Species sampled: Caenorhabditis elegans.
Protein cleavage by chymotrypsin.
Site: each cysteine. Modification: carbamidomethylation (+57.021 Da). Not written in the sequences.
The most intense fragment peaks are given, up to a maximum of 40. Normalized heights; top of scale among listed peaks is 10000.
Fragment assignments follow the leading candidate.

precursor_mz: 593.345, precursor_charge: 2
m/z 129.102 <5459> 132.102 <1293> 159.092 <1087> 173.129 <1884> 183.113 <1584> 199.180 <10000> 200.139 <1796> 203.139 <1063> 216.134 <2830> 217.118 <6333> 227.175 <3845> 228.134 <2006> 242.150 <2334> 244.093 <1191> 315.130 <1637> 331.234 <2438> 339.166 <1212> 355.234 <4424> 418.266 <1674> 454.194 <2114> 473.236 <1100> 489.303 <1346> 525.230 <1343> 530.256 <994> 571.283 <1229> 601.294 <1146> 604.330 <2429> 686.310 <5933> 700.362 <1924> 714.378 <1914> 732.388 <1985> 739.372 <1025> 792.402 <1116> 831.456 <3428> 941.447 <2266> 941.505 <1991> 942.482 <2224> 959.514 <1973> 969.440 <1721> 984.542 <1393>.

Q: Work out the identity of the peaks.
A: 132.102 y1; 203.139 y2; 331.234 y3; 418.266 y4; 489.303 y5; 604.330 y6; 732.388 y7; 831.456 y8; 959.514 y9; 227.175 b2; 355.234 b3; 714.378 y7-H2O; 941.505 y9-H2O; 942.482 y9-NH3; 199.180 a2; 200.139 int. KA; 216.134 int. SK; 228.134 int. QV; 242.150 int. LQ; 244.093 int. QD; 315.130 int. QDA

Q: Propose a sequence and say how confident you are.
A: LLQVQDASKAI [near certain, 99%]

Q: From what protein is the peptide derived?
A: ADP/ATP translocase (Q17407), residues 39 to 49 (not unique: other genes encoding it, 1).

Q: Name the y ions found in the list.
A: y1, y2, y3, y4, y5, y6, y7, y8 and y9.

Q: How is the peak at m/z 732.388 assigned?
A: Ion: y7. m/z: 732.388. Corresponds to the last 7 residues (QDASKAI), charge 1+.

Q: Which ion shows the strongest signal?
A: m/z 199.180 represents a2, namely the first 2 residues (LL), charge 1+, minus CO.